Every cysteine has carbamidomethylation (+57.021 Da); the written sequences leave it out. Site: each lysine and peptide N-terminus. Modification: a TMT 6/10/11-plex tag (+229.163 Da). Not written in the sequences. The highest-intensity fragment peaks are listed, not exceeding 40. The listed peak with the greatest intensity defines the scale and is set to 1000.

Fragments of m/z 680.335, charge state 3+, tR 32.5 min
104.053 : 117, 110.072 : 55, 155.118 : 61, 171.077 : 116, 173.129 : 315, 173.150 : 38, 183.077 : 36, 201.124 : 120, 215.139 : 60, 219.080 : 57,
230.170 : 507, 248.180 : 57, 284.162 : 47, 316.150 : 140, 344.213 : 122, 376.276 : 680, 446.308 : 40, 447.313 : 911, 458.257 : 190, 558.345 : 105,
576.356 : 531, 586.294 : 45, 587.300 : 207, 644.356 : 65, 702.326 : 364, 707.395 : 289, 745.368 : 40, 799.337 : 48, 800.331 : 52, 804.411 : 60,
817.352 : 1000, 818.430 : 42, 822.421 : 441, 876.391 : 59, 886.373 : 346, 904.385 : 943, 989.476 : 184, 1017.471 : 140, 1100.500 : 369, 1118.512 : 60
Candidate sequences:
1) NNEDDSLTVDMEAK (99%)
Modifications: only the fixed ones | Formula: C78[13C]8H141N19[15N]2O33S | Cleavages seen: 13 of 13 | Protein match: Complement C3a, tandem duplicate 3 (c3a.3, F1QX13) | Organism: Danio rerio | Observed mass: 2037.983 Da
Peak assignments: y1 (376.276), y2 (447.313), y3 (576.356), y4 (707.395), y5 (822.421), b1 (344.213), b2 (458.257), b3 (587.300), b4 (702.326), b5 (817.352), b6 (904.385), b7 (1017.471), b8 (1118.512), y3-H2O (558.345), y5-H2O (804.411), b5-H2O (799.337), b5-NH3 (800.331), b6-H2O (886.373), b8-H2O (1100.500), a6 (876.391), a7 (989.476), internal SL-CO (173.129), internal SL (201.124), internal LT (215.139), internal DSL (316.150), imm. M (104.053), intact tag (230.170)

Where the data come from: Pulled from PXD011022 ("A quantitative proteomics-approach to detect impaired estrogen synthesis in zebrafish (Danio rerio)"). Source organism: Danio rerio. The sample: material: liver; time: 21 days exposure. The proteins had been digested by trypsin. Tandem mass spectra were obtained on Q Exactive.